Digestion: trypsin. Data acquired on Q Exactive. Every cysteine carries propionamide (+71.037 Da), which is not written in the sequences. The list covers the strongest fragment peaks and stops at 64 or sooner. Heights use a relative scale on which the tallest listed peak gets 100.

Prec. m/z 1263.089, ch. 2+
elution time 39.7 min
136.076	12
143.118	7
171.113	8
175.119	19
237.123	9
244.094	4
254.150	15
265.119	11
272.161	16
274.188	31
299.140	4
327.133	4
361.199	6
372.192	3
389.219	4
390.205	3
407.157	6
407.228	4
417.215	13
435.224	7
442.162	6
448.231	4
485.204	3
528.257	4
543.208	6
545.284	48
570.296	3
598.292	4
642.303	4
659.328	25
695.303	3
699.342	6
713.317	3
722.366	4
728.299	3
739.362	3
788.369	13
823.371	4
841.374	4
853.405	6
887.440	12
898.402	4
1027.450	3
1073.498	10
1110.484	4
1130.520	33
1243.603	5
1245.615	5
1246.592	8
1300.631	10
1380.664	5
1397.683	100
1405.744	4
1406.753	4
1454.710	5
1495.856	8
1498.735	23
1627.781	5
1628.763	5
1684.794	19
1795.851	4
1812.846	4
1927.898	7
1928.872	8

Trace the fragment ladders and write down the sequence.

The precursor has m/z 1263.089 and charge 2+, which gives a neutral mass of 2524.163 Da.

y series from the C-terminal end, starting value H2O + H+ (19.018):
y1 175.119: +156.101 = R
y2 361.199: +186.080 = W
y3 448.231: +87.032 = S
y4 545.284: +97.053 = P
y5 659.328: +114.044 = N
y6 788.369: +129.041 = E
y7 887.440: +99.071 = V
y9 1073.498: +186.058 = maybe A + D, or E + G; order not shown
y10 1130.520: +57.022 = G
y11 1243.603: +113.083 = L/I
y12 1300.631: +57.028 = G
y13 1397.683: +97.052 = P
y14 1498.735: +101.052 = T
y15 1627.781: +129.046 = E
y16 1684.794: +57.013 = G
y17 1812.846: +128.052 = Q
Taking the last y ion from MH+ leaves 712.32 = a stretch of undetermined residues

b series, read from the N-terminus, starting from a proton (1.007):
b2 171.113: +170.106 = maybe A + V, or G + L/I; order not shown
b3 272.161: +101.048 = T
b4 435.224: +163.063 = Y
b5 598.292: +163.068 = Y
b6 713.317: +115.025 = D
b7 841.374: +128.057 = Q
b8 898.402: +57.028 = G
b9 1027.450: +129.048 = E

Result: {170.106}TYYDQGETPGLG{186.058}VENPSWR, incomplete where a mass is shown. Mass does not tell L from I, so L stands for either.

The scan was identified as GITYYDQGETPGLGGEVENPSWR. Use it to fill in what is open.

170.106: GI, 170.106 by calculation
186.058: GE, 186.064 by calculation
Calculated mass 2524.151 Da; observed 2524.163 Da.

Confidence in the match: 99%
Peak labels: 1397.683: y13, 545.284: y4, 1130.520: y10, 659.328: y5, 1498.735: y14, 175.119: y1, 1684.794: y16, 272.161: b3, 254.150: b3-18, 788.369: y6, 417.215: b4-18, 136.076: imm(Y), 887.440: y7, 265.119: int TY, 1300.631: y12, 1073.498: y9, 237.123: int TY-28, 171.113: b2, 435.224: b4, 143.118: a2, 1927.898: y18, 361.199: y2, 543.208: int TYYD, 442.162: int YYD, 407.157: int YDQ, 699.342: y13^2+, 1627.781: y15, 1243.603: y11, 1380.664: y13-17, 244.094: int DQ, 528.257: y4-17, 642.303: y5-17, 407.228: a4, 1812.846: y17, 327.133: int YY, 299.140: int YY-28, 823.371: b7-18, 898.402: b8, 598.292: b5, 448.231: y3, 841.374: b7, 1110.484: b10-18, 713.317: b6, 570.296: a5, 695.303: b6-18, 1027.450: b9